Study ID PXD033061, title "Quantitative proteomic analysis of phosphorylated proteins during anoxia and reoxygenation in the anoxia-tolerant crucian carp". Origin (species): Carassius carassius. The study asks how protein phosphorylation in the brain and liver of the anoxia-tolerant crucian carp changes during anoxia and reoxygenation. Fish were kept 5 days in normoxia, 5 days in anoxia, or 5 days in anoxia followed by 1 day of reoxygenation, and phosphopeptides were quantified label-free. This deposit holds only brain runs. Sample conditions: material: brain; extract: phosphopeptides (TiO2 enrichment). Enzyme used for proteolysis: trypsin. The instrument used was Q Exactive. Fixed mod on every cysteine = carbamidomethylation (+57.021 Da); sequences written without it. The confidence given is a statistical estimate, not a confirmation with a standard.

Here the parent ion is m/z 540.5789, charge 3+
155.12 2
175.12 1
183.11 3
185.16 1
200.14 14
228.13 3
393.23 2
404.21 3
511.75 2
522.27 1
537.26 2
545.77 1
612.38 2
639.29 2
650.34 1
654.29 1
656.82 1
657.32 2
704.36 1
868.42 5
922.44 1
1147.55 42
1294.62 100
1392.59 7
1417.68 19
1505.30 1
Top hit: NLFGS[Phospho]VDREEFAR
P(correct): 99%
Next best: none in contention
Mods: phosphorylation on S5 | Theoretical neutral mass: 1618.7141 Da | Precursor mass error: +0.5 ppm | Explained intensity: 80% | From protein: Cyclin-dependent kinase inhibitor 1B (LOC113063086, A0A6P6LYY7) | Residues: 31-43 | Observed mass: 1618.715 Da | Order taken from the database: N1-L2, F3-V6, R8-E9, F11-A12
Peak identities:
- y1, 175.12
- a2, 200.14
- b2, 228.13
- y3, 393.23
- y6^2+, 404.21
- y4, 522.27
- y9-98^2+, 545.77
- y12-98^2+, 704.36
- y7, 922.44
- y10-98, 1147.55
- y11-98, 1294.62
- y11, 1392.59